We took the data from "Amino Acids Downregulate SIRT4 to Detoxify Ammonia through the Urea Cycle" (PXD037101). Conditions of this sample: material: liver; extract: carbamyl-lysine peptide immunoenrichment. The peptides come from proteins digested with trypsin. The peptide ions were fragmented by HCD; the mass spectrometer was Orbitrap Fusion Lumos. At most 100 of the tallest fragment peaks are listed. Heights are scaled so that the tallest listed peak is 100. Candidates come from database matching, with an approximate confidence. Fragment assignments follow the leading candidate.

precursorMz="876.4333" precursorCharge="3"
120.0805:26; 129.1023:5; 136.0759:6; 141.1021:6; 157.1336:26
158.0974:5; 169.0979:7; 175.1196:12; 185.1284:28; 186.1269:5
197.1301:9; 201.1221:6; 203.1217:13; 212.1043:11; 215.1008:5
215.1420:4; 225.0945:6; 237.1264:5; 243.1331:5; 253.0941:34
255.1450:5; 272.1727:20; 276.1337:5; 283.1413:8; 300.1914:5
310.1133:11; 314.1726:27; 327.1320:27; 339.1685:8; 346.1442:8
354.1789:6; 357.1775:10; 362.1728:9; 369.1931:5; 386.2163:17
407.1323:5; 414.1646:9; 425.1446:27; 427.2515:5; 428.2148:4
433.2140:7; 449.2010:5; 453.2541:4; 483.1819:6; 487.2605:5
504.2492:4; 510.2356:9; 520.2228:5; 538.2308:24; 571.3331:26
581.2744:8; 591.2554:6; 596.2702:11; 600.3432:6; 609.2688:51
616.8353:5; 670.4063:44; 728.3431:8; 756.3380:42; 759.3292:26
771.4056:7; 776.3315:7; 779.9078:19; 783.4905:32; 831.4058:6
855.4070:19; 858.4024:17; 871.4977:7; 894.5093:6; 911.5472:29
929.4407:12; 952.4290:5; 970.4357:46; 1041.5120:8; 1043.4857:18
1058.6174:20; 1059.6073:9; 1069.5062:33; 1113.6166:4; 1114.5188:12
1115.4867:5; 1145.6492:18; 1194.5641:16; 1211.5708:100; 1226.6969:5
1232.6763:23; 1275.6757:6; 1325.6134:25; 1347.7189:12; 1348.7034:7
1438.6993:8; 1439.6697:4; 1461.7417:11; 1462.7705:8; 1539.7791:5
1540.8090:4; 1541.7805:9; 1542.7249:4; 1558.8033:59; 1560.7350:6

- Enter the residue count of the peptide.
  23 residues in total.

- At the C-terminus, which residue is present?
  Arginine, symbol R.

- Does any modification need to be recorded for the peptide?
  Yes, carbamidomethylation on K20.

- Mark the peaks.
  y1 +R = 175.1196, y2 +P = 272.1727, y3 +N = 386.2163, y4 +K(cam) = 571.3331, y5 +V = 670.4063, y6 +I = 783.4905, y7 +Q = 911.5472, y8 +F = 1058.6174, y9 +S = 1145.6492, y10 +S = 1232.6763, y10 2+ = 616.8353, y11 +D = 1347.7189, y12 +N = 1461.7417, y13 +P = 1558.8033, y13 2+ = 779.9078, b2 +DH = 253.0941, b3 +G = 310.1133, b4 +D = 425.1446, b5 +L = 538.2308, b6 +A = 609.2688, b7 +F = 756.3380, b8 +V = 855.4070, b9 +D = 970.4357, b10 +V = 1069.5062, y2-NH3 = 255.1450, y3-NH3 = 369.1931, y7-NH3 = 894.5093, y13-H2O = 1540.8090, y13-NH3 = 1541.7805, y13-NH3 2+ = 771.4056, b4-H2O = 407.1323, b5-H2O = 520.2228, b6-H2O = 591.2554, b9-H2O = 952.4290, b15-H2O 2+ = 776.3315, a2 = 225.0945, a5 = 510.2356, a6 = 581.2744, a7 = 728.3431, a10 = 1041.5120, LA-CO internal = 157.1336, LA internal = 185.1284, VP internal = 197.1301, PN internal = 212.1043, FQ internal = 276.1337, VDV internal = 314.1726, PND internal = 327.1320, GDLA internal = 357.1775, FVD internal = 362.1728, PNDS internal = 414.1646, AFVD internal = 433.2140, immonium F = 120.0805

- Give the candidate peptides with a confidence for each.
  1. DHGDLAFVDVPNDSSFQIVK(cam)NPR: 90%

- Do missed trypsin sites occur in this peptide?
  No missed sites.

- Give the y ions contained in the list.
  y1, y2, y3, y4, y5, y6, y7, y8, y9, y10, y11, y12 and y13.